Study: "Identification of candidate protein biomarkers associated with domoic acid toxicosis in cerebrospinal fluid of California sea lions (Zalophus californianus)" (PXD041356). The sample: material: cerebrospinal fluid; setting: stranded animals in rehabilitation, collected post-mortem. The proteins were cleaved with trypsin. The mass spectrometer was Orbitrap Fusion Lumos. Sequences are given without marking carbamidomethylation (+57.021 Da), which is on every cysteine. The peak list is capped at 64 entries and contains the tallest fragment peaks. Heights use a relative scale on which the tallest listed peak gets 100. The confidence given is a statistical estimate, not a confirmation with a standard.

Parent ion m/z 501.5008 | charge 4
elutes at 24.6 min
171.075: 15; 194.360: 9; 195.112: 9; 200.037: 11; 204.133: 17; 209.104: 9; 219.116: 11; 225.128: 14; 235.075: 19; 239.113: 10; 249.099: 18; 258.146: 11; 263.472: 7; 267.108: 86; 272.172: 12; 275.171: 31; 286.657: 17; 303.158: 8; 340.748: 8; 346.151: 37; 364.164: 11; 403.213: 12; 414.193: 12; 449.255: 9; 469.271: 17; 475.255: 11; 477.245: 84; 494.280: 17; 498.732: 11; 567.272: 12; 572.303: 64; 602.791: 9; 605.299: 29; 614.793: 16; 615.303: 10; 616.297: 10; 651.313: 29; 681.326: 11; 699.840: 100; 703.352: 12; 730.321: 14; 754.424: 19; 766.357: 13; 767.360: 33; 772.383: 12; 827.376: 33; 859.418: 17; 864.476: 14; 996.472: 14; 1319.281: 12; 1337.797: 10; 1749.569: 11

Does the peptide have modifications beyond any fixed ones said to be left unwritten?
No, nothing to report.

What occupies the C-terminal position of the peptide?
That is lysine (K).

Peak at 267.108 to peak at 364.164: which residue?
The interval measures 97.056 and matches proline (P), residue mass 97.053.

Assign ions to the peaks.
195.112 internal-PP, 204.133 y2, 209.104 internal-AH, 239.113 a2, 249.099 b2-H2O, 258.146 y3-NH3, 267.108 b2, 275.171 y3, 286.657 y6^2+, 303.158 b5^2+, 346.151 b3-H2O, 364.164 b3, 475.255 y5, 477.245 b4, 498.732 y10^2+, 567.272 y11^2+, 572.303 y6, 602.791 y12^2+, 605.299 b5, 616.297 b11^2+, 651.313 y13^2+, 699.840 y14^2+, 772.383 y8, 859.418 y9, 996.472 y10

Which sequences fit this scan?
{"HEPLQPPAHHSAEPAEAGK": "99%"}